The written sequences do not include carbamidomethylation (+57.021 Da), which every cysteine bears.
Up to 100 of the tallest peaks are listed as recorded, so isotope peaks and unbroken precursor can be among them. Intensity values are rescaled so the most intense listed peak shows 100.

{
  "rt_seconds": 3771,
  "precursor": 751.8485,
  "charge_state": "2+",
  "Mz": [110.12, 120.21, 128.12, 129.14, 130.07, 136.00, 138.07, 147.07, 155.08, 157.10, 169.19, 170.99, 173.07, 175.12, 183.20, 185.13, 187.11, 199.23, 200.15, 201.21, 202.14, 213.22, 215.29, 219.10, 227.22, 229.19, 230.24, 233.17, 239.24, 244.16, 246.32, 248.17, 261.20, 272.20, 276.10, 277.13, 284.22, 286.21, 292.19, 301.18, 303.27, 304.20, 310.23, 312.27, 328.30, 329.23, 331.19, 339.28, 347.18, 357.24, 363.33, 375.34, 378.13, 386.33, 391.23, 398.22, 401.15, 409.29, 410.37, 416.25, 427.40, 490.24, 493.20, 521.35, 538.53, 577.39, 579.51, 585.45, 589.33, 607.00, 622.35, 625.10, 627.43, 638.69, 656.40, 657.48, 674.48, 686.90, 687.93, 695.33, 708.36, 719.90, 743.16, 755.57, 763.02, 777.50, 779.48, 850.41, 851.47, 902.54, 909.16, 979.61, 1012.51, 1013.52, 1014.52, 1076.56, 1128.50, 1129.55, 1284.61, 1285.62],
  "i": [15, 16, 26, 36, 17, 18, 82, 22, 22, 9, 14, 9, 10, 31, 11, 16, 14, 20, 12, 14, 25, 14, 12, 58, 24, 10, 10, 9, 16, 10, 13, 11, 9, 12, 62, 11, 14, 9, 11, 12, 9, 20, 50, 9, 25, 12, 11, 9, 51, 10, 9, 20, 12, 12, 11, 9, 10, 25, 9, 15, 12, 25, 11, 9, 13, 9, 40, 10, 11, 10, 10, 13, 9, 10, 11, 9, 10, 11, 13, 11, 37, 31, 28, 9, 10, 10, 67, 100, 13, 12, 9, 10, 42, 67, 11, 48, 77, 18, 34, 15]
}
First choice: AM[Oxidation]GVDYAAEYLQR
Confidence: 99%
Competing matches: none found
Mods: oxidation on M2 | Elemental formula: C65H99N17O22S | Monoisotopic mass: 1501.6871 Da | Share of listed intensity explained: 39% | Observed mass: 1501.682 Da | Residues whose order the peaks leave open: A1-M2
Peak annotations: 175.12 is y(1), 303.27 is y(2), 416.25 is y(3), 579.51 is y(4), 708.36 is y(5), 779.48 is y(6), 850.41 is y(7), 1013.52 is y(8), 1128.50 is y(9), 1284.61 is y(11), 219.10 is b(2), 276.10 is b(3), 490.24 is b(5), 157.10 is y(1)-H2O, 398.22 is y(3)-H2O, 357.24 is b(4)-H2O, 248.17 is a(3), 347.18 is a(4), 136.00 is immonium Y, 851.47 is y(7) iso1, 1014.52 is y(8) iso1, 1129.55 is y(9) iso1, 1285.62 is y(11) iso1

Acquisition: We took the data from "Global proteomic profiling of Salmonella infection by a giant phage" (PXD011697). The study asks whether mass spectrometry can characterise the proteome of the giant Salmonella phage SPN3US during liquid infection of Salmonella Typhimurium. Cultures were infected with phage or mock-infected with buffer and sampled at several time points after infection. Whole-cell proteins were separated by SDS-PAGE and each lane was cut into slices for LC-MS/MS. Experimental condition: organism: Salmonella enterica serovar Typhimurium; material: cells; medium: M9CA medium with glucose. Digested with trypsin. Instrument = Orbitrap Fusion Lumos. Fragment masses are of low resolution, good to about 0.5 m/z.